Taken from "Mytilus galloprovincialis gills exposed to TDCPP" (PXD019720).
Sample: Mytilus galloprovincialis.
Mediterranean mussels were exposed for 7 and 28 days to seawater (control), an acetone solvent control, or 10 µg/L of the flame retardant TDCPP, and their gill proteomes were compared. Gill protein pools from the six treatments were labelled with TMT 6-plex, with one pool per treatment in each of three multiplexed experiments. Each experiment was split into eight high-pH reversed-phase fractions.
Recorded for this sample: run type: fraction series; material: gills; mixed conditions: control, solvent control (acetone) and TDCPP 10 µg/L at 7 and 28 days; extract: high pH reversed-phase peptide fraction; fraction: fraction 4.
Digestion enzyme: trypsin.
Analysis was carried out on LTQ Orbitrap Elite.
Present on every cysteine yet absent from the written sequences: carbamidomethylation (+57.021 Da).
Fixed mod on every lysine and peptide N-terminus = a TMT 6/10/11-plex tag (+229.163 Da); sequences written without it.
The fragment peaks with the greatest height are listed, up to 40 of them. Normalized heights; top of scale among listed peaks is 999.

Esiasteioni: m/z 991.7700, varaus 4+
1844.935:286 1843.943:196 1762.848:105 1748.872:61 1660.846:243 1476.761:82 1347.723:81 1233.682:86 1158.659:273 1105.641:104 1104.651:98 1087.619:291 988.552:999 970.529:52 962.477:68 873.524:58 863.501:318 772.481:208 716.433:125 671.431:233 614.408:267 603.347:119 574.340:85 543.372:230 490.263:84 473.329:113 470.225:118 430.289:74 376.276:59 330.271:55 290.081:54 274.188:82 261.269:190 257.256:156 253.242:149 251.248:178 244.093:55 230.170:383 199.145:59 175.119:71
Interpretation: VTLAGTTDVACEVTDKPSPSENEIQFILSEVR - secure, 99%
Elemental formula: C166[13C]8H285N41[15N]2O59S | Precursor mass error: -1.1 ppm | Intensity explained: 75% | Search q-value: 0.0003 | Source protein: Glycerol-3-phosphate dehydrogenase (MGAL_10B063927, A0A8B6FJG6) | Species: Mytilus galloprovincialis | Observed mass: 3963.051 Da | Order taken from the database: V1-T2, C11-K16, P17-S18, P19-S20, I24-Q25, S29-E30
Ion assignments:
1844.935:286 [y16] 1843.943:196 [n/a] 1762.848:105 [n/a] 1748.872:61 [n/a] 1660.846:243 [y14] 1476.761:82 [y12] 1347.723:81 [y11] 1233.682:86 [y10] 1158.659:273 [b10] 1105.641:104 [n/a] 1104.651:98 [y9] 1087.619:291 [b9] 988.552:999 [b8] 970.529:52 [b8-H2O] 962.477:68 [n/a] 873.524:58 [b7] 863.501:318 [y7] 772.481:208 [b6] 716.433:125 [y6] 671.431:233 [b5] 614.408:267 [b4] 603.347:119 [y5] 574.340:85 [int. TDK] 543.372:230 [b3] 490.263:84 [y4] 473.329:113 [n/a] 470.225:118 [n/a] 430.289:74 [b2] 376.276:59 [n/a] 330.271:55 [n/a] 290.081:54 [int. CE] 274.188:82 [y2] 261.269:190 [n/a] 257.256:156 [n/a] 253.242:149 [n/a] 251.248:178 [n/a] 244.093:55 [int. EN] 230.170:383 [whole tag] 199.145:59 [n/a] 175.119:71 [y1]